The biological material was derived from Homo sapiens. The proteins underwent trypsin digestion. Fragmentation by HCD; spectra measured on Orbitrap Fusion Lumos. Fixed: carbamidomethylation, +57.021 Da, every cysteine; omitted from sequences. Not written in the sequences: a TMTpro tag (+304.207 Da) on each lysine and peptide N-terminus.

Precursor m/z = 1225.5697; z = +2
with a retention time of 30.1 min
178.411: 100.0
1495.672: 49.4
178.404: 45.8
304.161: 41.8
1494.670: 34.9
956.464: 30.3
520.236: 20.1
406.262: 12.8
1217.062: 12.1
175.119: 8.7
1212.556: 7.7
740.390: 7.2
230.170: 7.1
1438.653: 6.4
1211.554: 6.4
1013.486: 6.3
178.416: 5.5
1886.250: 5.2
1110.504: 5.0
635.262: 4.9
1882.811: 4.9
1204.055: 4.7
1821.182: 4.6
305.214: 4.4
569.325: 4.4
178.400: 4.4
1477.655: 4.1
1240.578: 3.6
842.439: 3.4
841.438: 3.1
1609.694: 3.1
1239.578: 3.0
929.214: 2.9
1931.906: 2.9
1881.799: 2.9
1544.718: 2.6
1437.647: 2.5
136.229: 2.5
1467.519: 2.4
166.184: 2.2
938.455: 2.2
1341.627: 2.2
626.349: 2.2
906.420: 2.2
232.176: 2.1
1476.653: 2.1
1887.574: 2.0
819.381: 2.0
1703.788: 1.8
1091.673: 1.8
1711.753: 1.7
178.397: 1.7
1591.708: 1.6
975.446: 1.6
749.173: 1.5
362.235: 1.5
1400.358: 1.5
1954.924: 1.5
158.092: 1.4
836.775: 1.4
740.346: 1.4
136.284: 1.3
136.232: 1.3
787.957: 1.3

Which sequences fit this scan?
TYGNTDGPETGFSAIDTDER
Chance of being right: 0.99
Other candidates: none

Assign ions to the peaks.
y_1-NH3 158.092, y_1 175.119, y_2 304.161, whole tag 305.214, b_1 406.262, y_4 520.236, b_2 569.325, b_3 626.349, y_5 635.262, b_4 740.390, y_7 819.381, b_5 841.438, y_8 906.420, b_6-H2O 938.455, b_6 956.464, b_7 1013.486, y_10 1110.504, y_11 1211.554, y_11 isotope 1212.556, precursor-NH3^2 1217.062, b_9 1239.578, b_9 isotope 1240.578, y_13 1437.647, y_14-H2O 1476.653, y_14-NH3 1477.655, y_14 1494.670, y_14 isotope 1495.672, b_12 1544.718, y_15 1609.694, y_18 1881.799, y_18 isotope 1882.811

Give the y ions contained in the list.
y1, y2, y4, y5, y7, y8, y10, y11, y13, y14, y15 and y18.

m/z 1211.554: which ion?
The m/z 1211.554 peak is y_11, meaning the last 11 residues (TGFSAIDTDER), charge 1+.

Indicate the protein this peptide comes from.
Cyclin-dependent kinase 12 (CDK12, Q9NYV4), residues 1337 to 1356.